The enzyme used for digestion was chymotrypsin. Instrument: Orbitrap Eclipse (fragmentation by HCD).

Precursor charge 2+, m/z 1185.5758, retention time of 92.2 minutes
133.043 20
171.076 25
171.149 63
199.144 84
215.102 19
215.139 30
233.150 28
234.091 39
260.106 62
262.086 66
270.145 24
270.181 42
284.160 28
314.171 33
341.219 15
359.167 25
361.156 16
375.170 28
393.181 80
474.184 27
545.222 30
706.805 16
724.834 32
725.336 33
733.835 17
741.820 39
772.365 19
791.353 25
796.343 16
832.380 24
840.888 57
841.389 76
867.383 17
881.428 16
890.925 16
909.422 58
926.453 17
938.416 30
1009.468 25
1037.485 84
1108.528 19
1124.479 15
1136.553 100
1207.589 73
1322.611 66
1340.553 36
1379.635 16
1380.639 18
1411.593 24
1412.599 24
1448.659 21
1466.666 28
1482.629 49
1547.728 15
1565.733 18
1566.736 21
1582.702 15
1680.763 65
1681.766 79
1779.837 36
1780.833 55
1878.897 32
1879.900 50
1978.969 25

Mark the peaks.
C(cam) immonium	133.043
a(2)	171.149
b(2)	199.144
internal VD	215.102
y(2)-H2O	215.139
y(2)	233.150
internal C(+57.02)T-CO	234.091
internal VC(+57.02)	260.106
internal C(+57.02)T	262.086
b(3)	270.181
internal VDV	314.171
b(4)	341.219
internal VC(+57.02)T	361.156
y(3)-H2O	375.170
y(3)	393.181
b(15)-H2O 2+	724.834
b(15)-H2O 2+ isotope	725.336
b(15) 2+	733.835
b(8)	772.365
b(17)-NH3 2+	832.380
b(17) 2+	840.888
b(17) 2+ isotope	841.389
a(9)	881.428
b(9)	909.422
b(10)	1037.485
b(11)	1136.553
b(12)	1207.589
b(13)	1322.611
b(14)	1379.635
b(14) isotope	1380.639
b(15)-H2O	1448.659
b(15)	1466.666
b(16)-H2O	1547.728
b(16)	1565.733
b(16) isotope	1566.736
b(17)	1680.763
b(17) isotope	1681.766
b(18)	1779.837
b(18) isotope	1780.833
b(19)	1878.897
b(19) isotope	1879.900

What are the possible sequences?
1. VVAAGENMHQVADGSVDVVVC(+57.02)TL (99%)

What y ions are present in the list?
y2 and y3.